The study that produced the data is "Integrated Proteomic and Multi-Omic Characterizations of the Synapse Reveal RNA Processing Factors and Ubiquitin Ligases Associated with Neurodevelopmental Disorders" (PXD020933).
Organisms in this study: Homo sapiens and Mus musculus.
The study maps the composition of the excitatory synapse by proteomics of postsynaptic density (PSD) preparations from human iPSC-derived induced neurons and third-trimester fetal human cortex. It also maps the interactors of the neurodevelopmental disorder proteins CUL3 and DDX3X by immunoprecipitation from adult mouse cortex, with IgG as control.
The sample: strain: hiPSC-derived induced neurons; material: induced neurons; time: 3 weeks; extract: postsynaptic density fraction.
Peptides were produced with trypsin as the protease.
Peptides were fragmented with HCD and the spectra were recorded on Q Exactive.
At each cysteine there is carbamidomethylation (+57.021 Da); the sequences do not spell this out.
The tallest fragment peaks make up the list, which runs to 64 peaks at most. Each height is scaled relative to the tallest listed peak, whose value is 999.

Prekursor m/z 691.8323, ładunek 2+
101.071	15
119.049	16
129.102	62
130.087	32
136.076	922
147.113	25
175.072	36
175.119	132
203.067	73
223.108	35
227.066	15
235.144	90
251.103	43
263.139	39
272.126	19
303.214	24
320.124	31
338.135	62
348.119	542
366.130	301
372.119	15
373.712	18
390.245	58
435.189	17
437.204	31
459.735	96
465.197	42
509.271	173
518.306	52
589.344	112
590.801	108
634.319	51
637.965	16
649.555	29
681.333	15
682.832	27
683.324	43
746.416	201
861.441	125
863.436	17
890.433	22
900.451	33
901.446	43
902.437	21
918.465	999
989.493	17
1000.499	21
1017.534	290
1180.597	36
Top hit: DSYVGDEARSKR
How sure: highly likely, 90%
Also possible: n/a
Modified residues: none
Monoisotopic mass: 1381.6586 Da
Mass error: -6.2 ppm
Bonds covered: 9 of 11
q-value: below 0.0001
From protein: Actin, cytoplasmic 1 (Actb, Q3UGS0)
Location: 51-62
Organism: Mus musculus
Order taken from the database: E7-R9
Peak annotations: 136.076 (immonium Y) | 175.072 (a2) | 175.119 (y1) | 203.067 (b2) | 223.108 (internal SY-CO) | 235.144 (internal YV-CO) | 251.103 (internal SY) | 263.139 (internal YV) | 303.214 (y2) | 338.135 (a3) | 348.119 (b3-H2O) | 366.130 (b3) | 373.712 (y6^2) | 390.245 (y3) | 459.735 (y8^2) | 465.197 (b4) | 509.271 (y9^2) | 590.801 (y10^2) | 634.319 (y11^2) | 682.832 (prec-H2O^2) | 683.324 (prec-NH3^2) | 746.416 (y6) | 861.441 (y7) | 900.451 (y8-H2O) | 901.446 (y8-NH3) | 918.465 (y8) | 1000.499 (y9-NH3) | 1017.534 (y9) | 1180.597 (y10)